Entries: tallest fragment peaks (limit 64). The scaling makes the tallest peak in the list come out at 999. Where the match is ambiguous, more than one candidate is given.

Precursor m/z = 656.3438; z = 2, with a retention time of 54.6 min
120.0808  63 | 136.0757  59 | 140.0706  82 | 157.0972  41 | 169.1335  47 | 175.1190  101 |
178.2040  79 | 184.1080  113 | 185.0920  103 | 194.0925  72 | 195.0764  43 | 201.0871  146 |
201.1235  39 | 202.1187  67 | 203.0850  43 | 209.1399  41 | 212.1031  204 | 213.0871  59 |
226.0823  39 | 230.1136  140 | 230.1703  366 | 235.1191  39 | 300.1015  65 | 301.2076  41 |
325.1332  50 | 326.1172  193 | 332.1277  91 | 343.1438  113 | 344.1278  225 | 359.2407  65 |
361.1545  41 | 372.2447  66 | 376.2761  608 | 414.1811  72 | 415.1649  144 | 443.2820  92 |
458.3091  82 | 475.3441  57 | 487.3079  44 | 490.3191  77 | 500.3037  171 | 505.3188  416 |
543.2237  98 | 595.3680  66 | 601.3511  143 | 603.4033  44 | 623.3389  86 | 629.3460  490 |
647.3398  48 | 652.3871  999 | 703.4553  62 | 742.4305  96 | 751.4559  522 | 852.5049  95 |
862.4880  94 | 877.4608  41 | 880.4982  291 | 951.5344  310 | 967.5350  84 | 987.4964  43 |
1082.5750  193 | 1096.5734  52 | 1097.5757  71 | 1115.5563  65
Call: QTMAEVFEK[TMT6plex]
Probability: 99%
Chemical formula: C55[13C]4H95N12[15N]O18S | Error: -1.0 ppm | Intensity explained: 62% | Bonds covered: 7 of 8 | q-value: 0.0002 | Taxon: Mus musculus | Precursor neutral mass: 1310.673 Da | Order not fixed by the main ion series: Q1-T2
Assignments:
- Imm-F, 120.0808
- int(AE), 201.0871
- a2, 202.1187
- int(MA), 203.0850
- b2-H2O, 212.1031
- b2-NH3, 213.0871
- b2, 230.1136
- whole tag, 230.1703
- int(MAE), 332.1277
- b3-H2O, 343.1438
- b3-NH3, 344.1278
- b3, 361.1545
- y1, 376.2761
- b4-H2O, 414.1811
- b4-NH3, 415.1649
- y2-H2O, 487.3079
- y2, 505.3188
- b5-H2O, 543.2237
- parent-H2O 2+, 647.3398
- y3, 652.3871
- y4, 751.4559
- y5-H2O, 862.4880
- y5, 880.4982
- y6, 951.5344
- y7, 1082.5750

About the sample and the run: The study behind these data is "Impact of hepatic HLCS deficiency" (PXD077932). The sample was sourced from Mus musculus. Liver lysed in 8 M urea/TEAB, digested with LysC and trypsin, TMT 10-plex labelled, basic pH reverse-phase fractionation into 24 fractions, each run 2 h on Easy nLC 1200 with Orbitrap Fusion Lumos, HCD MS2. The sample: run type: fraction series; material: liver; genotype: Hlcs floxed; time: 24 h fasted; tmt mix: eGFP-injected control and iCre-injected Hlcs liver knockout; fraction: 19. Peptides were produced with trypsin as the protease. Instrument: Orbitrap Fusion Lumos (fragmentation by HCD).